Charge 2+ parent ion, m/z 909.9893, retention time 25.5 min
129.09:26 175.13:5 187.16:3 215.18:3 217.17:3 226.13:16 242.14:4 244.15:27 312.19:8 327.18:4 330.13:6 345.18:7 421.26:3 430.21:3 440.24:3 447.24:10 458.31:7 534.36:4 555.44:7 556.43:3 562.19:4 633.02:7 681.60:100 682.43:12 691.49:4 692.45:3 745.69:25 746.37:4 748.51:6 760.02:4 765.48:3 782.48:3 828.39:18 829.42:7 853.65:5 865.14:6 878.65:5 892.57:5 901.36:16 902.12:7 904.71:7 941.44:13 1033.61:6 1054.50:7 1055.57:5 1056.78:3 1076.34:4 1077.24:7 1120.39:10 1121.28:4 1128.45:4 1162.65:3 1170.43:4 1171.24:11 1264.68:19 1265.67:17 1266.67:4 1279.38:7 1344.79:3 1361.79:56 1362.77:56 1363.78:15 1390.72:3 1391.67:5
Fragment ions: 175.13 is y_1, 447.24 is y_4, 562.19 is y_5, 828.39 is y_7, 941.44 is y_8, 1054.50 is y_9, 1264.68 is y_11, 633.02 is y_11++, 1361.79 is y_12, 681.60 is y_12++, 745.69 is y_13++, 853.65 is y_15++, 215.18 is b_2, 330.13 is b_3, 458.31 is b_4, 555.44 is b_5, 765.48 is b_7, 878.65 is b_8, 312.19 is b_3-H2O, 440.24 is b_4-H2O, 748.51 is b_7-NH3, 187.16 is a_2, 556.43 is b_5 M+1, 829.42 is y_7 M+1, 1055.57 is y_9 M+1, 1265.67 is y_11 M+1, 1362.77 is y_12 M+1
Leading candidate: LTDKPPLLIHEDNSAR (confidence 99%)
Mods: none
Calculated monoisotopic mass: 1817.9636 Da
Precursor error: +0.3 ppm
Protein: Protein Shroom2 (Shroom2, A2ALU4)
Position in protein: 1051-1066
Protein's organism: Mus musculus
Measured neutral mass: 1817.964 Da
Stretches of unproven order: P6-L7, H10-E11, N13-A15

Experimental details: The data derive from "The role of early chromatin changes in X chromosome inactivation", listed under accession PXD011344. The sample was sourced from Mus musculus. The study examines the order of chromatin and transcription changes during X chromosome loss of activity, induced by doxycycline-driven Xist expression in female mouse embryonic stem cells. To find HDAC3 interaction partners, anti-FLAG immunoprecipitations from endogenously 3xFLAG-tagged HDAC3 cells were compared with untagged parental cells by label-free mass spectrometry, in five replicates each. Nuclear extracts, anti-FLAG M2 magnetic bead IP, on-bead trypsin/LysC digestion, C18 StageTip desalting; nano-LC on 50 cm C18 column, 100 min gradient, Orbitrap Fusion with HCD fragmentation and ion trap MS2; label-free quantification. Conditions of this sample: strain: TX1072 female embryonic stem cell line or derived clone; material: embryonic stem cell nuclear extract; extract: anti-FLAG immunoprecipitation, on-bead digest. The peptides result from digestion with trypsin. Measured on Orbitrap Fusion (HCD). Expect fragment mass errors of up to 0.5 m/z.